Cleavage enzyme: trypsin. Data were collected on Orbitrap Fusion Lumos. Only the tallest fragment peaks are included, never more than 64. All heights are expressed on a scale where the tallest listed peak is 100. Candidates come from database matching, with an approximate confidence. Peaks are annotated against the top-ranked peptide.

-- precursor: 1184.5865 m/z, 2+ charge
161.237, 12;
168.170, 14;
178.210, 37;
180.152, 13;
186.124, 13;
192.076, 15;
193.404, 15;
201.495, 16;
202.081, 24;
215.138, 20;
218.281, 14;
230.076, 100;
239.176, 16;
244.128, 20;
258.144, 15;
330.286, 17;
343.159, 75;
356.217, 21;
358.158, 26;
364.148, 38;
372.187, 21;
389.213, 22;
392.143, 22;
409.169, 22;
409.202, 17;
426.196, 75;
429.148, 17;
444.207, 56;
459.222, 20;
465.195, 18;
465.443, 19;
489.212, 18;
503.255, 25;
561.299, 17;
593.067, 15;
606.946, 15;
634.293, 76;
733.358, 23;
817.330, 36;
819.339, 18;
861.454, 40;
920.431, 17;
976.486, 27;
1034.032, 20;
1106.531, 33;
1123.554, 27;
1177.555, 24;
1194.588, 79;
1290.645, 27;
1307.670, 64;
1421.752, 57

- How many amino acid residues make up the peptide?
  It has 20 residues.

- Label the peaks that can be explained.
  389.213  y3+
503.255  y4+
634.293  y5+
733.358  y6+
861.454  y7+
976.486  y8+
1123.554  y9+
1194.588  y10+
1307.670  y11+
230.076  b2+
343.159  b3+
444.207  b4+
258.144  y2-NH3+
372.187  y3-NH3+
1106.531  y9-NH3+
1177.555  y10-NH3+
1290.645  y11-NH3+
426.196  b4-H2O+
817.330  b7-H2O+
202.081  a2+
215.138  internal-LT
244.128  internal-DK
356.217  internal-ELL
358.158  internal-DEL
364.148  internal-TFD
392.143  internal-FDE

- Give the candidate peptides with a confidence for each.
  1. NDLTFDELLLAFDKVMNNQK: high, 99%